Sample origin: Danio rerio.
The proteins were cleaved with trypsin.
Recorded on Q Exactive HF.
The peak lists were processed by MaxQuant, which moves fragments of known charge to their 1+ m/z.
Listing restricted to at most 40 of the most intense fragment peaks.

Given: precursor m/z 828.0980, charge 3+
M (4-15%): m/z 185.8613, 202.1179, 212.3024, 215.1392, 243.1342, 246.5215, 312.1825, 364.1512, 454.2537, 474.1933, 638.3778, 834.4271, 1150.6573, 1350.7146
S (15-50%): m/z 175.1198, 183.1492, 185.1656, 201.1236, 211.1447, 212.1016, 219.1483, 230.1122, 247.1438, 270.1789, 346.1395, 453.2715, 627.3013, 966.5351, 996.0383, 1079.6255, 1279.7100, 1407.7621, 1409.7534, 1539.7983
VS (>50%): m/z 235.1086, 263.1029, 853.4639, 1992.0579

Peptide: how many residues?
The peptide has 23 residues.

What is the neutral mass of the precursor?
By the relation M = (m/z − 1.00728) × 3, M is 2481.272 Da.

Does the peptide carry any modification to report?
None.

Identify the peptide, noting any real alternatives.
  DFTQPILEMGAEALISQALAAHR (very strong)

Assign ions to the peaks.
ion	m/z
y1	175.1198
y2	312.1825
y4	454.2537
y6	638.3778
y8	853.4639
y9	966.5351
y10	1079.6255
y11	1150.6573
y12	1279.7100
y14	1407.7621
y16(2+)	834.4271
y19(2+)	996.0383
b2	263.1029
b3	364.1512
b3-H2O	346.1395
b4-H2O	474.1933
a2	235.1086
PI-CO internal	183.1492
IS internal	201.1236
TQ-CO internal	202.1179
PI internal	211.1447
TQ-H2O internal	212.1016
LE-CO internal	215.1392
TQ internal	230.1122
LE internal	243.1342
PILE internal	453.2715

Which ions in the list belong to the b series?
b2 and b3.

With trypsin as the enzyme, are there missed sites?
Count: 0.

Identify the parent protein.
Armadillo repeat-containing protein 6 (armc6, A0A8M3AQJ2), residues 415 to 437.

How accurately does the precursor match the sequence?
The theoretical value, m/z 828.0968, yields a relative error of +1.4 ppm.